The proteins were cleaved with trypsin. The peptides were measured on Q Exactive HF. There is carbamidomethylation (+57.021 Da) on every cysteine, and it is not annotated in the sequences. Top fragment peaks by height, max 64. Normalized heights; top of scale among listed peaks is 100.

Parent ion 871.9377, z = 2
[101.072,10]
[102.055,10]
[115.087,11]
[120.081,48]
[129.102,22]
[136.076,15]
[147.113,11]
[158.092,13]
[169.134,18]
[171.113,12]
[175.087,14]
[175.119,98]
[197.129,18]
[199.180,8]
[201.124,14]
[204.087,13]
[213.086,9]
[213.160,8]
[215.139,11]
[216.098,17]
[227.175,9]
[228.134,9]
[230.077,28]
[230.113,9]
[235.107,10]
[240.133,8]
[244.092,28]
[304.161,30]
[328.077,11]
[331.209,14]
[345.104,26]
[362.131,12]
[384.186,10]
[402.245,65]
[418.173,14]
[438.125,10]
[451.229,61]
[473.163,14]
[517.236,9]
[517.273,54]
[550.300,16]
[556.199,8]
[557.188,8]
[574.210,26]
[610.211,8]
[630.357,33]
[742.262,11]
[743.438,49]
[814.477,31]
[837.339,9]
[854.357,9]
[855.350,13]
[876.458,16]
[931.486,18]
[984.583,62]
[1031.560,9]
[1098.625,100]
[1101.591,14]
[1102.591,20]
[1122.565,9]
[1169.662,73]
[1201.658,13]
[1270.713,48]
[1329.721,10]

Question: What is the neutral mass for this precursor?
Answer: Computed: 1741.861 Da. Method: (m/z − 1.00728) × 2.

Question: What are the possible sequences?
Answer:
1. DNDQTANLGALIDAGVR | firm

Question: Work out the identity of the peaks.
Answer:
- 101.072: Imm-Q
- 158.092: y_1-NH3
- 171.113: int LG
- 175.119: y_1
- 199.180: int LI-CO
- 216.098: int DQ-CO
- 227.175: int LI
- 228.134: int NL
- 230.077: b_2
- 230.113: int QT
- 244.092: int DQ
- 328.077: b_3-NH3
- 331.209: y_3
- 345.104: b_3
- 402.245: y_4
- 473.163: b_4
- 517.273: y_5
- 556.199: b_5-H2O
- 557.188: b_5-NH3
- 574.210: b_5
- 630.357: y_6
- 742.262: b_7-NH3
- 743.438: y_7
- 814.477: y_8
- 854.357: b_8-H2O
- 855.350: b_8-NH3
- 984.583: y_10
- 1098.625: y_11
- 1169.662: y_12
- 1270.713: y_13

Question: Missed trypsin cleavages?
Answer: No missed cleavages.

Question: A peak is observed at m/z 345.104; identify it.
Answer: The peak at m/z 345.104 is the ion b_3, which here means the first 3 residues (DND), charge 1+.